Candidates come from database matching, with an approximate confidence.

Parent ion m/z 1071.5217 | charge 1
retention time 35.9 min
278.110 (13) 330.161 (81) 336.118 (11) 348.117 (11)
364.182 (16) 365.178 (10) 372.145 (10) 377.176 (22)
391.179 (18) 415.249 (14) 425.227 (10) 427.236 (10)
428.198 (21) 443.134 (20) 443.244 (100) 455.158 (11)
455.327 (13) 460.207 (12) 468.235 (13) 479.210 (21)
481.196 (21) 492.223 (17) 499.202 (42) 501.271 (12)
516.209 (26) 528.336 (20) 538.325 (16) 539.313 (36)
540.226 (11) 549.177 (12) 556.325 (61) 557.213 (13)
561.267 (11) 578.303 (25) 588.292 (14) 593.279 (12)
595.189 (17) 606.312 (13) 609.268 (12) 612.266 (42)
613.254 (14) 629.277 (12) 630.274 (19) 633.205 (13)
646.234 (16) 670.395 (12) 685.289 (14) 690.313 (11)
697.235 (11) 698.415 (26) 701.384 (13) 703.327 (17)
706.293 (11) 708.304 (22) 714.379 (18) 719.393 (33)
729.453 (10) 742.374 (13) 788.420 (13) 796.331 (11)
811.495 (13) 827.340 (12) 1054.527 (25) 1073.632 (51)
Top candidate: SEIIIYNGY
Est. probability: 99%
Mods: none; Elemental formula: C50H74N10O16; Monoisotopic mass: 1070.5284 Da; Explained intensity: 36%; Cleavages seen: 4 of 8; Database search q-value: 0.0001; Source protein: Lipase member N (LIPN, Q5VXI9); Location: 37-45; Taxon: Homo sapiens
Annotated peaks:
278.110 (13)(n/a) 330.161 (81)(b(3)+) 336.118 (11)(n/a) 348.117 (11)(n/a)
364.182 (16)(n/a) 365.178 (10)(n/a) 372.145 (10)(n/a) 377.176 (22)(n/a)
391.179 (18)(n/a) 415.249 (14)(a(4)+) 425.227 (10)(b(4)-H2O+) 427.236 (10)(n/a)
428.198 (21)(n/a) 443.134 (20)(n/a) 443.244 (100)(b(4)+) 455.158 (11)(n/a)
455.327 (13)(n/a) 460.207 (12)(n/a) 468.235 (13)(n/a) 479.210 (21)(n/a)
481.196 (21)(n/a) 492.223 (17)(n/a) 499.202 (42)(n/a) 501.271 (12)(n/a)
516.209 (26)(y(4)+) 528.336 (20)(a(5)+) 538.325 (16)(b(5)-H2O+) 539.313 (36)(n/a)
540.226 (11)(n/a) 549.177 (12)(n/a) 556.325 (61)(b(5)+) 557.213 (13)(n/a)
561.267 (11)(n/a) 578.303 (25)(n/a) 588.292 (14)(n/a) 593.279 (12)(n/a)
595.189 (17)(n/a) 606.312 (13)(n/a) 609.268 (12)(n/a) 612.266 (42)(y(5)-NH3+)
613.254 (14)(n/a) 629.277 (12)(y(5)+) 630.274 (19)(n/a) 633.205 (13)(n/a)
646.234 (16)(n/a) 670.395 (12)(n/a) 685.289 (14)(n/a) 690.313 (11)(n/a)
697.235 (11)(n/a) 698.415 (26)(n/a) 701.384 (13)(b(6)-H2O+) 703.327 (17)(n/a)
706.293 (11)(n/a) 708.304 (22)(n/a) 714.379 (18)(n/a) 719.393 (33)(b(6)+)
729.453 (10)(n/a) 742.374 (13)(y(6)+) 788.420 (13)(n/a) 796.331 (11)(n/a)
811.495 (13)(n/a) 827.340 (12)(n/a) 1054.527 (25)(precursor-NH3+) 1073.632 (51)(n/a)

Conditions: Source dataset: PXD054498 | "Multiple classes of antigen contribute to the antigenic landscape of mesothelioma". This sample is of Homo sapiens origin. Experimental condition: material: pleural effusion cells; clinical group: epithelioid malignant pleural mesothelioma; extract: HLA class I peptides (W6/32 immunoprecipitation). Enzyme field: none; sample not digested. For these measurements the instrument was Bruker Daltonics timsTOF series.